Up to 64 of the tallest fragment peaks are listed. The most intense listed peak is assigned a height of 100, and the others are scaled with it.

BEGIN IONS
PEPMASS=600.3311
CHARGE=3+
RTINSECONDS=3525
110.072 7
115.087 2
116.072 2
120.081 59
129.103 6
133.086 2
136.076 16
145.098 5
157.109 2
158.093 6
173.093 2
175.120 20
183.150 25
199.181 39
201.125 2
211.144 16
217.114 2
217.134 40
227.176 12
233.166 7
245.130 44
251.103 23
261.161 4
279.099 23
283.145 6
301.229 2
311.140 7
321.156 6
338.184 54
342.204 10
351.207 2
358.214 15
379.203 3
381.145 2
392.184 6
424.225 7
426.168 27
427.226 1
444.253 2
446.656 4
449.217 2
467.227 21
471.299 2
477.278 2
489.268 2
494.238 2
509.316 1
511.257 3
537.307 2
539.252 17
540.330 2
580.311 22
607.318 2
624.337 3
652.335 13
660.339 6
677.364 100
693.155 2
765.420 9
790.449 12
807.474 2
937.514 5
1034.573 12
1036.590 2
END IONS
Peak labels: 120.081 imm(F), 136.076 imm(Y), 157.109 y1-H2O, 158.093 y1-NH3, 175.120 y1, 183.150 int IP-CO, 199.181 a2, 211.144 int IP, 217.134 int PF-CO, 227.176 b2, 233.166 int FI-CO, 245.130 int PF, 251.103 int DY-CO, 261.161 int FI, 279.099 int DY, 283.145 int YF-CO, 311.140 int YF, 321.156 y2-NH3, 338.184 y2, 342.204 b3, 358.214 int FIP, 392.184 int IDY, 424.225 int YFI, 426.168 int DYF, 449.217 y3-H2O, 467.227 y3, 471.299 int IPFL, 539.252 int IDYF, 580.311 y4, 624.337 a5, 652.335 b5, 660.339 y5-NH3, 677.364 y5, 765.420 b6, 790.449 y6, 937.514 y7, 1034.573 y8
Top candidate: LIDYFIPFLPLEYR - near certain
Modified residues: none; Monoisotopic mass: 1797.9705 Da; Intensity explained: 91%; Bonds covered: 11 of 13; Neutral mass: 1797.971 Da; Order taken from the database: Y4-F5

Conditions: Organism of origin: Homo sapiens. Ions fragmented via HCD.